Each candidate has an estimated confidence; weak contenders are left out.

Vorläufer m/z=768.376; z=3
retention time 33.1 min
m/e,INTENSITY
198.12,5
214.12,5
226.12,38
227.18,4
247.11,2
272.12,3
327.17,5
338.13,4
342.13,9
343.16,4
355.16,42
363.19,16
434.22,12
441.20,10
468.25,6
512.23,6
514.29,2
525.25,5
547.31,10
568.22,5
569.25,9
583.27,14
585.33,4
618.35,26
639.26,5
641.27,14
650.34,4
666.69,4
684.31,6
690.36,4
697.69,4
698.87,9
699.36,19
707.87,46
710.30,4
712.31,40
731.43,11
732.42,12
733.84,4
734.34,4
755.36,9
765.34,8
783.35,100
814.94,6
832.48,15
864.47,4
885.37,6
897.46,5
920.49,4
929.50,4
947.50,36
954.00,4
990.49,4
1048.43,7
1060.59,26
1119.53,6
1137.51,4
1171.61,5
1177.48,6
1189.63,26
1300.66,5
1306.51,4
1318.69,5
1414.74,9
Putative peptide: [Acetyl]-M[Oxidation]EEVAEAAPQELDTIALASEK, probability 0.90
Calculated monoisotopic mass: 2302.0886 Da; Source protein: Pseudouridylate synthase RPUSD2 (RPUSD2, Q8IZ73); Species: Homo sapiens; Observed mass: 2302.106 Da
Fragment ions:
ion	m/z
y3+ +SEK	363.19
y4+ +A	434.22
y5+ +L	547.31
y6+ +A	618.35
y7+ +I	731.43
y8+ +T	832.48
y9+ +D	947.50
y10+ +L	1060.59
y11+ +E	1189.63
y13+ +PQ	1414.74
y13++	707.87
y9-H2O+	929.50
y11-H2O+	1171.61
y12-NH3+	1300.66
y12-H2O++	650.34
y13-H2O++	698.87
y13-NH3++	699.36
int AEA	272.12
int AEAA	343.16
int PQE	355.16
int PQEL	468.25
int PQELD	583.27

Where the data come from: Biological source: Homo sapiens. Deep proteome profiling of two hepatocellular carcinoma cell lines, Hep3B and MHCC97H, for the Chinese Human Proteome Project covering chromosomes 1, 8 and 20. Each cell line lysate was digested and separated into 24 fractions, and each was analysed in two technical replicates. Sample conditions: run type: fraction series; strain: MHCC97H; material: cells; health: hepatocellular carcinoma; method: Q Exactive, data-dependent LC-MS/MS; fraction: fraction 19. The data were collected using HCD fragmentation.